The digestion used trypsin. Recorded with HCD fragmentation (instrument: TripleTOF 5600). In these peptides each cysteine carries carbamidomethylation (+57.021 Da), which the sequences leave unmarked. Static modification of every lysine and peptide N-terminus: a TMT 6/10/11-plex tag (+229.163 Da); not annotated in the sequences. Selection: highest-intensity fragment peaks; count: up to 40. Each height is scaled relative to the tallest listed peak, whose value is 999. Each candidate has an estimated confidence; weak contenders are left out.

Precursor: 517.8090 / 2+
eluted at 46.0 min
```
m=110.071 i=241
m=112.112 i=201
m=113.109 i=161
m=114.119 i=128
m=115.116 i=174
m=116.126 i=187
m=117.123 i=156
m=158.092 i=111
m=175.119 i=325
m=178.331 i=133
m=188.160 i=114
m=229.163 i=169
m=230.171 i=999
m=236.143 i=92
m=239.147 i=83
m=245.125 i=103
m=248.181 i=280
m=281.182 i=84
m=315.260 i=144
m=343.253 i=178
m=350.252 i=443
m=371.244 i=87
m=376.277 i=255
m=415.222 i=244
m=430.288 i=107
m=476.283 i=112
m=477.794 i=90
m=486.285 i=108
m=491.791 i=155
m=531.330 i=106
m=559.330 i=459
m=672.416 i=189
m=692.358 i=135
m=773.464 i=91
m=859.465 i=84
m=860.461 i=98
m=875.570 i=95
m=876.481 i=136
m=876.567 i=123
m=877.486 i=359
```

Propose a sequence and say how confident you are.
1. LSELTSR (99%)

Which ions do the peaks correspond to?
158.092 [y1-NH3], 175.119 [y1], 230.171 [tag ion], 245.125 [y2-NH3], 315.260 [a1], 343.253 [b1], 430.288 [b2], 476.283 [y4], 531.330 [a3], 559.330 [b3], 672.416 [b4], 692.358 [y6], 773.464 [b5]